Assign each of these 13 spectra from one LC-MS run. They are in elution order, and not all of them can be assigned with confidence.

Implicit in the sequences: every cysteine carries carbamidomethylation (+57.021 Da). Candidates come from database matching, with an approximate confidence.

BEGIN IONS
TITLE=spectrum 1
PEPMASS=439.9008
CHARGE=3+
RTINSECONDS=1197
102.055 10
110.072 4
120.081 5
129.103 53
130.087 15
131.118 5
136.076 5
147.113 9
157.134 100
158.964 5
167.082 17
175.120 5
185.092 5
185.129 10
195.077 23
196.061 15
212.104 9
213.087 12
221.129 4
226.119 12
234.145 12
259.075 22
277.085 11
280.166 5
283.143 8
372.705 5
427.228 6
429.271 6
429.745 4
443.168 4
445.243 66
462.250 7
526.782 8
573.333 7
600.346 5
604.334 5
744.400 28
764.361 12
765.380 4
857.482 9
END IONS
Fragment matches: 147.113 is y1 +K; 234.145 is y2 +S; 445.243 is y4 +PN; 573.333 is y5 +K; 744.400 is y7 +GN; 372.705 is y7^2+; 857.482 is y8 +L; 185.129 is b2 +AI; 129.103 is y1-18; 130.087 is y1-17; 427.228 is y4-18; 157.134 is a2; 212.104 is int(PN); 259.075 is int(EM[Oxidation]-18); 277.085 is int(EM[Oxidation]); 102.055 is Imm-E
Proposed peptide: AIEM[Oxidation]LGNKPNSK
Certainty: 99%
Molecular formula: C55H96N16O19S | Matched intensity: 66% | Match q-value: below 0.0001 | Measured neutral mass: 1316.681 Da

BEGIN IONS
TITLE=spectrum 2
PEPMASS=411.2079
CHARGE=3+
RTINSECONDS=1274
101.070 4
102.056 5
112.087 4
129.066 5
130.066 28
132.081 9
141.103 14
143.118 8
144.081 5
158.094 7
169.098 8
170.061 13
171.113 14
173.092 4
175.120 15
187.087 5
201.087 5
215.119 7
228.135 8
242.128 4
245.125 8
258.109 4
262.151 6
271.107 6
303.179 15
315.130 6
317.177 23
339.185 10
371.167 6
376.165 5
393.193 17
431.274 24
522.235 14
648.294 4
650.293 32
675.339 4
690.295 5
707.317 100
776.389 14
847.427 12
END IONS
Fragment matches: 431.274 is y3 +QRK; 675.339 is y5 +ED; 776.389 is y6 +T; 847.427 is y7 +A; 101.070 is Imm-Q; 102.056 is Imm-E; 112.087 is Imm-R-17
Proposed peptide: WTPATEDQRK
Certainty: 90%
Molecular formula: C53H82N16O18 | Matched intensity: 14% | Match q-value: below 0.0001 | Measured neutral mass: 1230.602 Da
Likely interfering peptide: LGGAEMSR (2+, m/z 410.70): 171.113 is b2; 175.120 is y1; 228.135 is b3; 262.151 is y2; 393.193 is y3; 522.235 is y4; 650.293 is y6; 707.317 is y7

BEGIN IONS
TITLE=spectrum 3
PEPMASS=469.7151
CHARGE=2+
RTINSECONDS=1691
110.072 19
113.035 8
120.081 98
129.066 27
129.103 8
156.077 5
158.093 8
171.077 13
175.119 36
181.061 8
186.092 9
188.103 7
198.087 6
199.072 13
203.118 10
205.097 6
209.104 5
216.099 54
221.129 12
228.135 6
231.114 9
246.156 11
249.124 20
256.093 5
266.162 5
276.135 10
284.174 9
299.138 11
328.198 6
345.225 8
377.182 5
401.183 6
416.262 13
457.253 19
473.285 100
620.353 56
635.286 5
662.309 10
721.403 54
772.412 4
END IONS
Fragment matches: 284.174 is y2 +HK; 662.309 is y5 +FCA; 129.103 is y1-18; 266.162 is y2-18; 249.124 is a2; 110.072 is Imm-H; 120.081 is Imm-F
Proposed peptide: FEFCAHK
Certainty: 90%
Molecular formula: C43H59N11O11S | Matched intensity: 23% | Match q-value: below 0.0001 | Measured neutral mass: 937.416 Da
Likely interfering peptide: TNTFGAVAR (2+, m/z 468.75): 175.119 is y1; 216.099 is b2; 246.156 is y2; 345.225 is y3; 416.262 is y4; 473.285 is y5; 620.353 is y6; 721.403 is y7

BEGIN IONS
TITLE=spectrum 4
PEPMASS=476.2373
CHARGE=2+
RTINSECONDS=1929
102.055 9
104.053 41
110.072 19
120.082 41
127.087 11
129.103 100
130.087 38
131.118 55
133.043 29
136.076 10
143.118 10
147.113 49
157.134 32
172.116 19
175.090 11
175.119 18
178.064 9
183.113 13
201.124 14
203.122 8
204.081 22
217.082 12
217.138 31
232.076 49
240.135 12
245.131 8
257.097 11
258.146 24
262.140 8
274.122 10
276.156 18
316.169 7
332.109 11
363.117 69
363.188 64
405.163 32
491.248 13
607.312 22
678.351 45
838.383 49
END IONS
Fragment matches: 147.113 is y1 +K; 276.156 is y2 +E; 363.188 is y3 +S; 607.312 is y5 +ML; 678.351 is y6 +A; 838.383 is y7 +C; 274.122 is b2 +IC; 129.103 is y1-18; 130.087 is y1-17; 258.146 is y2-18; 316.169 is int(AML); 363.117 is int(CAM); 102.055 is Imm-E; 104.053 is Imm-M; 133.043 is Imm-C(cam)
Proposed peptide: ICAMLSEK
Certainty: 99%
Molecular formula: C39H70N10O13S2 | Matched intensity: 55% | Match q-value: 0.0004 | Measured neutral mass: 950.460 Da

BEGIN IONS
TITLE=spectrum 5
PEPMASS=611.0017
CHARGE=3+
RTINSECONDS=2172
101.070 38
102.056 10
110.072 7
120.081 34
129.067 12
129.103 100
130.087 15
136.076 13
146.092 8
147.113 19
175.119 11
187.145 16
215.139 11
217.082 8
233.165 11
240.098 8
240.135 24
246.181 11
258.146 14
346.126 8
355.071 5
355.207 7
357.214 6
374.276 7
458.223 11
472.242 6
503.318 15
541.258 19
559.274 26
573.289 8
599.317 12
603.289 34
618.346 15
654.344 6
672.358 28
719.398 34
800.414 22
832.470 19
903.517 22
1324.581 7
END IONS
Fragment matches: 147.113 is y1 +K; 246.181 is y2 +V; 374.276 is y3 +K; 503.318 is y4 +E; 618.346 is y5 +D; 719.398 is y6 +T; 832.470 is y7 +L; 903.517 is y8 +A; 258.146 is b2 +KE; 458.223 is b4 +AE; 559.274 is b5 +T; 672.358 is b6 +L; 800.414 is b7 +Q; 129.103 is y1-18; 130.087 is y1-17; 240.135 is b2-18; 541.258 is b5-18; 654.344 is b6-18; 187.145 is int(TL-28); 215.139 is int(TL); 217.082 is int(TD); 346.126 is int(TDE); 357.214 is int(EKV); 472.242 is int(ETLQ); 101.070 is Imm-Q; 102.056 is Imm-E
Proposed peptide: KEAETLQQALTDEKVK
Certainty: 99%
Molecular formula: C78H135N21O29 | Matched intensity: 74% | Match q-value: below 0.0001 | Measured neutral mass: 1829.983 Da

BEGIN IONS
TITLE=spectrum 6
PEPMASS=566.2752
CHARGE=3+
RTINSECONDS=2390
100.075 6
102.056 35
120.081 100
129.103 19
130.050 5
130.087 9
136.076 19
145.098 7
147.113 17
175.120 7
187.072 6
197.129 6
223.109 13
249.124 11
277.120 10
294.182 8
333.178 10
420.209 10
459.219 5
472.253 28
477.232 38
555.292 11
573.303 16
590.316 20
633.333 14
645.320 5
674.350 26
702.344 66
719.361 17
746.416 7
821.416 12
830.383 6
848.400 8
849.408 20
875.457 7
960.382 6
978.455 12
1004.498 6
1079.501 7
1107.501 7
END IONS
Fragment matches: 147.113 is y1 +K; 333.178 is y3 +GE; 420.209 is y4 +S; 477.232 is y5 +G; 590.316 is y6 +I; 719.361 is y7 +E; 848.400 is y8 +E; 472.253 is b4; 573.303 is b5 +T; 702.344 is b6 +E; 849.408 is b7 +F; 978.455 is b8 +E; 1107.501 is b9 +E; 129.103 is y1-18; 130.087 is y1-17; 459.219 is y5-18; 555.292 is b5-18; 674.350 is a6; 821.416 is a7; 1079.501 is a9; 187.072 is int(GE); 249.124 is int(EF-28); 277.120 is int(EF); 102.056 is Imm-E; 120.081 is Imm-F
Proposed peptide: RLSDTEFEEIGSGEK
Certainty: 99%
Molecular formula: C71H113N19O29 | Matched intensity: 81% | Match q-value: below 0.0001 | Measured neutral mass: 1695.804 Da

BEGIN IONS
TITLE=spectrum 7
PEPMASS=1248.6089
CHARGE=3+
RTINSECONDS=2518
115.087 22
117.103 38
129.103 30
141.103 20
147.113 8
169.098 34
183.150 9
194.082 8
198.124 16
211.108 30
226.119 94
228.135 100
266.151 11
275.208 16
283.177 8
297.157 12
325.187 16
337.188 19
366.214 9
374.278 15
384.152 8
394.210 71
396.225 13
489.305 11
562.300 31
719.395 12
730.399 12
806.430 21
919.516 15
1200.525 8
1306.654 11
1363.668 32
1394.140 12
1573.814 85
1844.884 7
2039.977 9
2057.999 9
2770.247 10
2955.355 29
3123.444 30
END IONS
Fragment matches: 147.113 is y1 +K; 275.208 is y2 +K; 374.278 is y3 +V; 489.305 is y4 +D; 719.395 is y6 +TE; 806.430 is y7 +S; 919.516 is y8 +L; 1306.654 is y12; 1363.668 is y13 +G; 1573.814 is y15 +PL; 2057.999 is y20; 1394.140 is y28^2+; 2955.355 is y30 +PA; 3123.444 is y32 +PA; 228.135 is b2 +VQ; 325.187 is b3 +P; 396.225 is b4 +A; 129.103 is y1-18; 2039.977 is y20-18; 2770.247 is y28-17; 211.108 is b2-17; 141.103 is int(PA-28); 169.098 is int(PA); 198.124 is int(QP-28); 226.119 is int(QP); 266.151 is int(PAP); 297.157 is int(QPA); 337.188 is int(PAPA); 384.152 is int(PDGN); 394.210 is int(QPAP); 562.300 is int(PAPQPA)
Proposed peptide: VQPAPQPAPAPGESGNTSPDGNTPLGGTNDLSTEDVKK
Certainty: 90%
Molecular formula: C157H251N45O61 | Matched intensity: 87% | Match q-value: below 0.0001 | Measured neutral mass: 3742.805 Da

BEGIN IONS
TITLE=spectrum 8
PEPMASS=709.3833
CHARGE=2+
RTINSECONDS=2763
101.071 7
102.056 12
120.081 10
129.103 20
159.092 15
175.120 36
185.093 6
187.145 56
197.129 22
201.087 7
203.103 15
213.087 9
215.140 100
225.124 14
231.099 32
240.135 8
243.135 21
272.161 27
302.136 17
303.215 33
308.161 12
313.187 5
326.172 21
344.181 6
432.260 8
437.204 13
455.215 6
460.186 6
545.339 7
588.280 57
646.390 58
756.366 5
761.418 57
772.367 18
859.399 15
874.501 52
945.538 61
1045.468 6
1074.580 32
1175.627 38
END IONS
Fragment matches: 175.120 is y1 +R; 303.215 is y2 +K; 432.260 is y3 +E; 545.339 is y4 +L; 646.390 is y5 +T; 761.418 is y6 +D; 874.501 is y7 +L; 945.538 is y8 +A; 1074.580 is y9 +E; 1175.627 is y10 +T; 243.135 is b2 +EL; 344.181 is b3 +T; 772.367 is b7; 225.124 is b2-18; 326.172 is b3-18; 455.215 is b4-18; 102.056 is a1; 215.140 is a2; 201.087 is int(EA); 203.103 is int(TE-28); 213.087 is int(TE-18); 231.099 is int(TE); 302.136 is int(TEA)
Proposed peptide: ELTEALDTLEKR
Certainty: 99%
Molecular formula: C60H104N16O23 | Matched intensity: 70% | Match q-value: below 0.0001 | Measured neutral mass: 1416.752 Da

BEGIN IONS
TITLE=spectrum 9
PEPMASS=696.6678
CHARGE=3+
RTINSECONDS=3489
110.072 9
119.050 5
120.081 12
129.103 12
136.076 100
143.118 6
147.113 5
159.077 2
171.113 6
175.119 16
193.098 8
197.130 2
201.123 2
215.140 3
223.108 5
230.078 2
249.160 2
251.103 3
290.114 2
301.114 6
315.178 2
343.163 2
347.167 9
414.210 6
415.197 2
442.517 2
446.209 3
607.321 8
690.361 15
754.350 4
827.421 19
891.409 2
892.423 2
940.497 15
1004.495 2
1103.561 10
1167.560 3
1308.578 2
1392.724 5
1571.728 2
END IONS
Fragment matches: 175.119 is y1 +R; 347.167 is y3 +GD; 607.321 is y5 +FI; 754.350 is y6 +M[Oxidation]; 891.409 is y7 +H; 446.209 is y7^2+; 1004.495 is y8 +L; 1167.560 is y9 +Y; 171.113 is b2 +LG; 690.361 is y6-64; 414.210 is y7-64^2+; 940.497 is y8-64; 1103.561 is y9-64; 143.118 is a2; 159.077 is int(SA); 223.108 is int(YS-28); 230.078 is int(ND); 251.103 is int(YS); 301.114 is int(AND); 343.163 is int(NDL); 110.072 is Imm-H; 120.081 is Imm-F; 136.076 is Imm-Y
Proposed peptide: LGYSSANDLYLHM[Oxidation]FIGDR
Certainty: 90%
Molecular formula: C93H138N24O29S | Matched intensity: 76% | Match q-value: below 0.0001 | Measured neutral mass: 2086.982 Da

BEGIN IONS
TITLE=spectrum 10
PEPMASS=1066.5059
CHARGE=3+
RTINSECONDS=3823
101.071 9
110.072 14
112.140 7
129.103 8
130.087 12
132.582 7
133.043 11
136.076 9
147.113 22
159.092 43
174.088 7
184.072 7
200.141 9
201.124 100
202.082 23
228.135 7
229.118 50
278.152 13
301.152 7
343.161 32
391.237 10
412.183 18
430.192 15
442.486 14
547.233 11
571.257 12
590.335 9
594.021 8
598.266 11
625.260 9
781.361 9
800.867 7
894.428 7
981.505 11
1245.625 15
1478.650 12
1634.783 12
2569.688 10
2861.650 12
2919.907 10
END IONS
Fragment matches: 147.113 is y1 +K; 278.152 is y2 +M; 391.237 is y3 +I; 590.335 is y5 +AQ; 1634.783 is y15; 981.505 is y18^2+ +TLI; 229.118 is b2 +DI; 343.161 is b3 +N; 430.192 is b4 +S; 129.103 is y1-18; 130.087 is y1-17; 412.183 is b4-18; 598.266 is b5-18; 201.124 is a2; 174.088 is int(NS-28); 184.072 is int(NS-18); 200.141 is int(IN-28); 202.082 is int(NS); 228.135 is int(IN); 301.152 is int(TAQ); 101.071 is Imm-Q; 110.072 is Imm-H; 133.043 is Imm-C(cam); 136.076 is Imm-Y; 159.092 is Imm-W
Proposed peptide: DINSWCSTTGNTLIGVHEDSGVYTAQIMK
Certainty: 90%
Molecular formula: C136H213N37O48S2 | Matched intensity: 76% | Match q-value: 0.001 | Measured neutral mass: 3196.496 Da

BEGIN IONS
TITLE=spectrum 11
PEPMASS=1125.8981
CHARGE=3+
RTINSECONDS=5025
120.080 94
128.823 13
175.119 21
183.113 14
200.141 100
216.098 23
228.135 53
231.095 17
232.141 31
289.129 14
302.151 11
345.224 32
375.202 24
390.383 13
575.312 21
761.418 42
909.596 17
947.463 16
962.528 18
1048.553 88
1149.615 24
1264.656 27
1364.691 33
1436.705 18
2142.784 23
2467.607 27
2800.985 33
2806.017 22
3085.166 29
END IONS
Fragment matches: 175.119 is y1 +R; 232.141 is y2 +G; 345.224 is y3 +I; 575.312 is y5 +TE; 761.418 is y7 +SV; 1048.553 is y10 +SSL; 1149.615 is y11 +T; 1364.691 is y13 +TN; 228.135 is b2 +NL; 375.202 is b3 +F; 200.141 is a2; 216.098 is int(TN); 231.095 is int(TE); 120.080 is Imm-F
Proposed peptide: NLFTELDSICKEETIFATNTSSLSVTEIGR
Certainty: 90%
Molecular formula: C145H235N37O53S | Matched intensity: 67% | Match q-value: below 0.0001 | Measured neutral mass: 3374.672 Da

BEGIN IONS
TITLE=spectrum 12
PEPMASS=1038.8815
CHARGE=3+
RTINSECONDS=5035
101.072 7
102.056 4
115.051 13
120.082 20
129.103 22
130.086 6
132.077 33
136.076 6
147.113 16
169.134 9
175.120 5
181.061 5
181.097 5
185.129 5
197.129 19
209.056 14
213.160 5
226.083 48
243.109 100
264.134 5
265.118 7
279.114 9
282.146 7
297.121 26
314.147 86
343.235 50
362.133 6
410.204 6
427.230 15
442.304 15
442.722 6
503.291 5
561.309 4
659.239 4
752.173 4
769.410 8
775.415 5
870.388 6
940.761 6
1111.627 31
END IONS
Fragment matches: 147.113 is y1 +K; 343.235 is y3 +PV; 442.304 is y4 +V; 243.109 is b2 +NQ; 314.147 is b3 +A; 427.230 is b4 +L; 129.103 is y1-18; 130.086 is y1-17; 226.083 is b2-17; 297.121 is b3-17; 410.204 is b4-17; 169.134 is int(VP-28); 185.129 is int(AL); 197.129 is int(VP); 213.160 is int(LV); 265.118 is int(TY); 101.072 is Imm-Q; 102.056 is Imm-E; 120.082 is Imm-F; 136.076 is Imm-Y
Proposed peptide: NQALVFMDTYIFGKDFLPTTIQEVPVK
Certainty: 90%
Molecular formula: C146H224N32O41S | Matched intensity: 72% | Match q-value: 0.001 | Measured neutral mass: 3113.623 Da

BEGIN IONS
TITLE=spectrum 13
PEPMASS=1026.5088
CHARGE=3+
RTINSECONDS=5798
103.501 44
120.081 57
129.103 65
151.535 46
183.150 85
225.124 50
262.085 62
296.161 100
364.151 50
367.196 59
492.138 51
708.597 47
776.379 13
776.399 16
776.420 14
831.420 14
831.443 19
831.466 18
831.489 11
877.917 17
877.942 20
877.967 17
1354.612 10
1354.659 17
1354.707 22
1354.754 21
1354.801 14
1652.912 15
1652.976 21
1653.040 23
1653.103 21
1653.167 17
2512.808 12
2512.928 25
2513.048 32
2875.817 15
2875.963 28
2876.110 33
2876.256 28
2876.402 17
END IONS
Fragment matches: 831.466 is y8; 1354.754 is y13; 262.085 is b2 +TC; 492.138 is b4 +DD; 129.103 is y1-18; 1652.912 is y16-17
Proposed peptide: TCDDIPYGGGAGMLMLAEPLALALDSVQAK
Certainty: 60%
Measured neutral mass: 3076.505 Da

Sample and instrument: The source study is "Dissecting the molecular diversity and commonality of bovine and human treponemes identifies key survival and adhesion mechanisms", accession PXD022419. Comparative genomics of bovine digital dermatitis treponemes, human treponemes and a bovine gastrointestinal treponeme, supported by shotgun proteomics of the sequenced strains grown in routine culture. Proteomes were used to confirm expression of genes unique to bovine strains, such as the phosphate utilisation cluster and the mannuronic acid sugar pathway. Enzyme: trypsin. The instrument was Q Exactive.